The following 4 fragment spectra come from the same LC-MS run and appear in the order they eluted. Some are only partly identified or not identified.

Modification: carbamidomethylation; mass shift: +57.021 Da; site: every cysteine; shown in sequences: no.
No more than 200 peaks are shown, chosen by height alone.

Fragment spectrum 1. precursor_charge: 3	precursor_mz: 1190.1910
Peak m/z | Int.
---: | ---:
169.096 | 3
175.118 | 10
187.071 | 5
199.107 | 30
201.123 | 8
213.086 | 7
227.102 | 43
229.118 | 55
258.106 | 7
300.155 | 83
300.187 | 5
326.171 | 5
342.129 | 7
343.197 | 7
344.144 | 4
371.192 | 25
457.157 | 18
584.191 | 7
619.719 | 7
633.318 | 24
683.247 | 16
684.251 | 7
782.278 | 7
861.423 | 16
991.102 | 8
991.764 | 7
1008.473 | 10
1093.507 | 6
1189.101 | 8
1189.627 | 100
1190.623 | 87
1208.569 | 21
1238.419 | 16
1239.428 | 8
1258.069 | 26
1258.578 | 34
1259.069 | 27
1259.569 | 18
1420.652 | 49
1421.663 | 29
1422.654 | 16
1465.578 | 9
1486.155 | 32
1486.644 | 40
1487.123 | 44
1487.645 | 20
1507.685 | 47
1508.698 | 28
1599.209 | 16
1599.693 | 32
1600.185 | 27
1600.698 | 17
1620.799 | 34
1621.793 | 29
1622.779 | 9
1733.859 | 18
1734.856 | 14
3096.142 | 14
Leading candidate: unknown
A peptide near this m/z would explain some peaks: LDAAPEPDEDPMDDDHAILSPDEAFLDEESLR/3 at m/z 1189.85, with y1 175.118, b2 229.118, b3 300.155, b4 371.192, y5 633.318, y12 1420.652, y13 1507.685, y15 1733.859

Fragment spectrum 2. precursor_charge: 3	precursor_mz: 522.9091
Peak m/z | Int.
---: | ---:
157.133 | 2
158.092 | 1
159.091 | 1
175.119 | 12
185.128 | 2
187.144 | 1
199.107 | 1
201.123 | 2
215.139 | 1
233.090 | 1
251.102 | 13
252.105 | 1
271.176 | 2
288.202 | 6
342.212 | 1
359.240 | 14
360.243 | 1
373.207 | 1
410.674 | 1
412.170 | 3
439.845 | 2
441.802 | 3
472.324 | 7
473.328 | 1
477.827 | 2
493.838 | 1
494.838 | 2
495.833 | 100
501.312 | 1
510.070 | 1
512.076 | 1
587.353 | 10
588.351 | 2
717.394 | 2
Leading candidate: no reliable match

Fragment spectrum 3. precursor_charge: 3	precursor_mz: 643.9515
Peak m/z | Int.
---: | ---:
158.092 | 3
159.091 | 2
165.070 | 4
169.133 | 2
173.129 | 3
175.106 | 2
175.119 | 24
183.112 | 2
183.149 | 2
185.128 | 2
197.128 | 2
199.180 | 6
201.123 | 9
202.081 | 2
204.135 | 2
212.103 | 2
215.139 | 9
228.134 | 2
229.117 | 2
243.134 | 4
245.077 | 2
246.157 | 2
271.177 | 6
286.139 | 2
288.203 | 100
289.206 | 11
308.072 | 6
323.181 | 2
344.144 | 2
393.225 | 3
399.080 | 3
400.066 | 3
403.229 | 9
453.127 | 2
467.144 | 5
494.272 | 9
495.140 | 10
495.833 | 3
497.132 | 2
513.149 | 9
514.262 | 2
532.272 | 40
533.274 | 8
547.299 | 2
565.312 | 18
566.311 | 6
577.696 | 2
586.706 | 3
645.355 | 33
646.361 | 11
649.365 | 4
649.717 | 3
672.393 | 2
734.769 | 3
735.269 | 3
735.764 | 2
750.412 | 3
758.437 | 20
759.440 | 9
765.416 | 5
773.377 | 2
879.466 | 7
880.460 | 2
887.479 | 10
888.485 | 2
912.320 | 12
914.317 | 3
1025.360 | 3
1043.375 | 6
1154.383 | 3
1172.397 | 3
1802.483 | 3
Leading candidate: unknown

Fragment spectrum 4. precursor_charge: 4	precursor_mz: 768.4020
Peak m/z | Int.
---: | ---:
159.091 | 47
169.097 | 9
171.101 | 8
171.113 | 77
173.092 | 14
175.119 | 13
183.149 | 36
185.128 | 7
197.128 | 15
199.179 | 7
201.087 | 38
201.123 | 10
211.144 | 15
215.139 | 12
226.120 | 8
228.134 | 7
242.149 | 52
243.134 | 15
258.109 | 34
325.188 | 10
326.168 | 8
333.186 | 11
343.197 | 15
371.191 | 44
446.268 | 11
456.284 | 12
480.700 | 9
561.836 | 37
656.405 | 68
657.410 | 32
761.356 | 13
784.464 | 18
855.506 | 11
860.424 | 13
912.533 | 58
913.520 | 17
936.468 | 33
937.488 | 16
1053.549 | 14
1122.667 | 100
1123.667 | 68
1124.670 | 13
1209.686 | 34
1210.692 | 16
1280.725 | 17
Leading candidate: unknown

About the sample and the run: The study covers Alteromonas macleodii and Ruegeria pomeroyi DSS-3. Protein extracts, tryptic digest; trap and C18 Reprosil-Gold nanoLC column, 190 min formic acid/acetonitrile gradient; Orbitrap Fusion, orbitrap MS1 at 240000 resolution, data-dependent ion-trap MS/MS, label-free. Recorded for this sample: strain: DSS-3; material: cells; medium: acetate. The digest was prepared with trypsin. The peptides were measured on Orbitrap Fusion.